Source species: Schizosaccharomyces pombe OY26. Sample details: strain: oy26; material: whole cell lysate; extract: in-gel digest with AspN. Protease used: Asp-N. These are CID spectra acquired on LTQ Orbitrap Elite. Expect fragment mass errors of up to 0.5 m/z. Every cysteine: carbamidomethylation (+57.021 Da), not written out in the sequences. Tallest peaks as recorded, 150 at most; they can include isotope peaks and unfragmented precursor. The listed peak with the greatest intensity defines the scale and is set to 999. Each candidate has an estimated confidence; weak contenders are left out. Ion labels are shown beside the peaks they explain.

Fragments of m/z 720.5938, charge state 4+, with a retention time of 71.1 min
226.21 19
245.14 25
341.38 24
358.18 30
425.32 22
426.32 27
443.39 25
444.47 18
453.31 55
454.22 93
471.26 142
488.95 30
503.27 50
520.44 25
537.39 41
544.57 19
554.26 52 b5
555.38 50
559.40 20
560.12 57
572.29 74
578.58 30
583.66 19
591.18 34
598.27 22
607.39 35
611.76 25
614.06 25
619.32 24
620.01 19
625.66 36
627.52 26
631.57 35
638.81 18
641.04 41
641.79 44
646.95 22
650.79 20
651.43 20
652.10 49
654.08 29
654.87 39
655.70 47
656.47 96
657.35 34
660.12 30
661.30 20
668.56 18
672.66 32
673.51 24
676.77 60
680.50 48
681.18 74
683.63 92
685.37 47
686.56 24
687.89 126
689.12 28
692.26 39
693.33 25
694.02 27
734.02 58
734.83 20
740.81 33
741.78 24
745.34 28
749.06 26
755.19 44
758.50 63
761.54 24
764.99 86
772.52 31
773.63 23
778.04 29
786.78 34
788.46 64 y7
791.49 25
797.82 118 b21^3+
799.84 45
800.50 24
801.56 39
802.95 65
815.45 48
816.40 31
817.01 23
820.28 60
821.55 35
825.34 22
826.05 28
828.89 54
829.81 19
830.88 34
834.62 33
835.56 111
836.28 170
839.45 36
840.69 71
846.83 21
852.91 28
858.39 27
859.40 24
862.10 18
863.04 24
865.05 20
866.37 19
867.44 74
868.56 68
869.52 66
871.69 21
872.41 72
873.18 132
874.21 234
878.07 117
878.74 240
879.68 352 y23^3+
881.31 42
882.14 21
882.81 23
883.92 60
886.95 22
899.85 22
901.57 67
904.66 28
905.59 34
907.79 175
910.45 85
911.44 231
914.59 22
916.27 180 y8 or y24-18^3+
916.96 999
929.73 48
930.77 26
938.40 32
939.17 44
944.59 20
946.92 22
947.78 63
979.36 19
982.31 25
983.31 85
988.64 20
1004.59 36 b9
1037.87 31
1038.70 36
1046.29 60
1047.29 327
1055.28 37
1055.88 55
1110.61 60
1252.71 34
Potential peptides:
1) DKPRGFGFVNYANHECAQKAVDELN 99%
Matched intensity: 9%
Backbone bonds with an ion: 5 of 24
Protein match: Polyadenylate-binding protein, cytoplasmic and nuclear (pab1, P31209)
Location: 298-322
Residues the ladder does not order: D1-K2, P3-G5, F6-V9, N10-Q18, K19-V21, D22-N25